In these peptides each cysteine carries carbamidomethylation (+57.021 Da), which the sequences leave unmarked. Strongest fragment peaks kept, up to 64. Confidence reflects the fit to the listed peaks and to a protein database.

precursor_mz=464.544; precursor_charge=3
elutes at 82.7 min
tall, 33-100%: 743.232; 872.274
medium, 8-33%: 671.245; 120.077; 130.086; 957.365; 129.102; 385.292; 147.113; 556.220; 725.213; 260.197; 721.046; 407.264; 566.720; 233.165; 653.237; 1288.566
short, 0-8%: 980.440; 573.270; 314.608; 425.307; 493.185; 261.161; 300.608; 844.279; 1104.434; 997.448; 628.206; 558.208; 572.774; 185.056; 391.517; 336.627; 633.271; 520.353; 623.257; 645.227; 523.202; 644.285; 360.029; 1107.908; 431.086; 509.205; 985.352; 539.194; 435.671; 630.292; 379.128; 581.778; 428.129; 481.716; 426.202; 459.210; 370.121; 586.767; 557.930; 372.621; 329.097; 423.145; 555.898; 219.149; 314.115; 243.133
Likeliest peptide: DNFNVDEIFLK + a calcium ion in place of two protons (+37.947 Da) (site open)
Confidence: 0.90
Observed mass: 1390.610 Da
Peak identities: y_1-H2O (129.10), y_1-NH3 (130.09), y_1 (147.11), int. IF-CO (233.17), int. EI (243.13), y_2 (260.20), int. IF (261.16), y_3 (407.26), y_4 (520.35), b_5 (628.21), b_6-H2O (725.21), b_6 (743.23), a_7 (844.28), b_7 (872.27), a_8 (957.37), b_8 (985.35)

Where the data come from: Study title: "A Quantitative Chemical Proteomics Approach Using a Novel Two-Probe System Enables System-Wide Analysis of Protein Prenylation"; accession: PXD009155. Species listed for the study: Homo sapiens and Mus musculus. The peptides result from digestion with trypsin. The peptides were measured on Q Exactive.